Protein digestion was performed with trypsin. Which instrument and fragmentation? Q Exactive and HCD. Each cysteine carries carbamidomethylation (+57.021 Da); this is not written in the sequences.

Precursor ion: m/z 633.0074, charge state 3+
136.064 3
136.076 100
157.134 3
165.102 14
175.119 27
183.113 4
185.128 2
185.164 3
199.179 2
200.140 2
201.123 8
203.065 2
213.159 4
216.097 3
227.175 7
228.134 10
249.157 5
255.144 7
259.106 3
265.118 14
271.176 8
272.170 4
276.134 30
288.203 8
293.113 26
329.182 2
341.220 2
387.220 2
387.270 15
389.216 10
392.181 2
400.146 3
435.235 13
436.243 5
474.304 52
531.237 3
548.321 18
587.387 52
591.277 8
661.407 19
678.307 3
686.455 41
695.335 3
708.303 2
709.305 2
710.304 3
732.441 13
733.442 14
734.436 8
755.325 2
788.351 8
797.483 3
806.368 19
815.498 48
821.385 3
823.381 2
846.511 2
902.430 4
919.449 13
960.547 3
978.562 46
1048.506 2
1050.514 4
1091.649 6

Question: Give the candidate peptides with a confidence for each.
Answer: {"FQLSDSQIYEVLSVIR": "99%"}

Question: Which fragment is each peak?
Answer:
* 136.076 = imm(Y)
* 175.119 = y(1)
* 185.164 = internal VL-CO
* 203.065 = internal SD
* 213.159 = internal VL
* 216.097 = internal SQ
* 259.106 = b(2)-NH3
* 265.118 = internal YE-CO
* 271.176 = y(2)-NH3
* 276.134 = b(2)
* 288.203 = y(2)
* 293.113 = internal YE
* 329.182 = internal QLS
* 387.270 = y(3)
* 389.216 = b(3)
* 392.181 = internal YEV
* 474.304 = y(4)
* 587.387 = y(5)
* 591.277 = b(5)
* 678.307 = b(6)
* 686.455 = y(6)
* 788.351 = b(7)-H2O
* 797.483 = y(7)-H2O
* 806.368 = b(7)
* 815.498 = y(7)
* 902.430 = b(8)-NH3
* 919.449 = b(8)
* 960.547 = y(8)-H2O
* 978.562 = y(8)
* 1091.649 = y(9)
Likely interfering peptide: LSSM[+15.9949]CLLLNLALLYPR (3+), giving b(2) 201.123, y(2) 272.170, y(3) 435.235, y(4) 548.321, y(5) 661.407, b(6) 708.303, y(6) 732.441, b(7) 821.385